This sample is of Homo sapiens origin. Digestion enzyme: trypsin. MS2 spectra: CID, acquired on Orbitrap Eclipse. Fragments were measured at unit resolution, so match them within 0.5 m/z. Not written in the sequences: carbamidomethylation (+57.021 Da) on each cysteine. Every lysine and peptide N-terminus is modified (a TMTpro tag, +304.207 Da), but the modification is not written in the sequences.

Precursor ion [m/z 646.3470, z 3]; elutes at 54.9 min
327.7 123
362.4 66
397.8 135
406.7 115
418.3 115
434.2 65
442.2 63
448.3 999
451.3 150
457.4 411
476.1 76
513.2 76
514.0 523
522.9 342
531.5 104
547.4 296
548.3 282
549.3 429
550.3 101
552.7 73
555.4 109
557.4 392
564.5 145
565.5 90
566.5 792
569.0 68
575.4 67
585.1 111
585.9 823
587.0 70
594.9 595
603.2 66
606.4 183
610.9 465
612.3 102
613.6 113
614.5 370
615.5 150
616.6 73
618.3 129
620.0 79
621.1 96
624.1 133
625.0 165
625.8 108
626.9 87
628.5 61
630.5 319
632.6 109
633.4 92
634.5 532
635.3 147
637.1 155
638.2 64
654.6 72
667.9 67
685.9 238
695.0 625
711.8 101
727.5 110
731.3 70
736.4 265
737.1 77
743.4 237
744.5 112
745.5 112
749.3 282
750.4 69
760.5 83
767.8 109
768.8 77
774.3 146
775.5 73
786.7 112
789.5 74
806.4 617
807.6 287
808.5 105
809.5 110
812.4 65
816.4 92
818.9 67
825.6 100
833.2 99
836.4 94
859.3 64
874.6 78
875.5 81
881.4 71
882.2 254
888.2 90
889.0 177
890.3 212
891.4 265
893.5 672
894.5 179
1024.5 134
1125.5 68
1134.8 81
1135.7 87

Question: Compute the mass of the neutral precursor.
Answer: Applying (m/z − 1.00728) × 3 yields 1936.019 Da.

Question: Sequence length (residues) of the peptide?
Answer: It has 15 residues.

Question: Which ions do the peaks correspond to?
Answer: b3^2 at 327.7, b1 at 442.2, y3 at 448.3, b6^2 at 457.4, b7-H2O^2 at 514.0, b7^2 at 522.9, y4 at 549.3, y4 M+1 at 550.3, b2 at 555.4, b8-H2O^2 at 557.4, b8^2 at 566.5, b9-H2O^2 at 585.9, b9^2 at 594.9, b3 at 654.6, b11-H2O^2 at 685.9, b11^2 at 695.0, y6-H2O at 731.3, y6 at 749.3, y6 M+1 at 750.4, y7 at 806.4, y7 M+1 at 807.6, b5 at 812.4, b13^2 at 825.6, b14^2 at 882.2, y8 at 893.5, y8 M+1 at 894.5, y9 at 1024.5, y10 at 1125.5

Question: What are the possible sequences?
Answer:
#1 HLVSATMSGVTTCLR 99%

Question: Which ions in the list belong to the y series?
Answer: y3, y4, y6, y7, y8, y9 and y10.

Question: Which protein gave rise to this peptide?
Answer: Tubulin beta-4A chain (TUBB4A, P04350), residues 227 to 241 (other genes whose proteins hold it: 6).

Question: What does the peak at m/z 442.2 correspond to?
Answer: It is b1 at m/z 442.2: the first residue (H), charge 1+.

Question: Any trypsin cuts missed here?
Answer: None were missed.